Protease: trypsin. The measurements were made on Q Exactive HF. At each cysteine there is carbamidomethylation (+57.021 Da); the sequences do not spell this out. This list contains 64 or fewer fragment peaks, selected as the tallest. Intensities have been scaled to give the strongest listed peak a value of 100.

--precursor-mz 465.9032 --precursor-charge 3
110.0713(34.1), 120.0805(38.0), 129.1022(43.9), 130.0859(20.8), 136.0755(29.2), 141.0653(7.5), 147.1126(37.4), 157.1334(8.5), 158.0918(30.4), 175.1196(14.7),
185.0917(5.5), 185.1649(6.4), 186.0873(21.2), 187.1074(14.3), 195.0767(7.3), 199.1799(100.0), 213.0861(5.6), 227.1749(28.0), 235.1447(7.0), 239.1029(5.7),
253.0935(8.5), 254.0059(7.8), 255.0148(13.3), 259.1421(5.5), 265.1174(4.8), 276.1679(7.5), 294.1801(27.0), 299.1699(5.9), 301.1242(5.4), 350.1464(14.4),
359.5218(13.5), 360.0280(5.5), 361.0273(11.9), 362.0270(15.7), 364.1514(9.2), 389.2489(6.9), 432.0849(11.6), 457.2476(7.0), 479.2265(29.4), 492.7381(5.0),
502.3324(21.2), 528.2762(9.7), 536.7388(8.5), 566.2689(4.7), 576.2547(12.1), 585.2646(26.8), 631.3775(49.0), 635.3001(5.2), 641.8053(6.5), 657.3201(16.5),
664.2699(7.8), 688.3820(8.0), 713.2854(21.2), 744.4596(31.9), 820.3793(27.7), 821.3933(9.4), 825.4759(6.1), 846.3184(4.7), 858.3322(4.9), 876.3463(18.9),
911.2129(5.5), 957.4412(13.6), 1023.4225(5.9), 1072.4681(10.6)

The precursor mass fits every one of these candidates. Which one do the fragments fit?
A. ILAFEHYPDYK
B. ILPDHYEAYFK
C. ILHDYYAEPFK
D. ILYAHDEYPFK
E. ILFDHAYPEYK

B
The counts of b and y ions that match are 4 for A, 13 for B, 5 for C, 5 for D and 4 for E.

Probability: 0.99
Ion assignments:
- 110.0713: immonium H
- 120.0805: immonium F
- 129.1022: y1-H2O+
- 130.0859: y1-NH3+
- 136.0755: immonium Y
- 147.1126: y1+
- 185.0917: PD-CO internal
- 199.1799: a2+
- 213.0861: PD internal
- 227.1749: b2+
- 253.0935: DH internal
- 276.1679: y2-H2O+
- 294.1801: y2+
- 350.1464: PDH internal
- 364.1514: YEA internal
- 457.2476: y3+
- 479.2265: y7++
- 528.2762: y4+
- 536.7388: y8++
- 576.2547: y9-H2O++
- 585.2646: y9++
- 641.8053: y10++
- 657.3201: y5+
- 713.2854: PDHYEA internal
- 820.3793: y6+
- 957.4412: y7+
- 1072.4681: y8+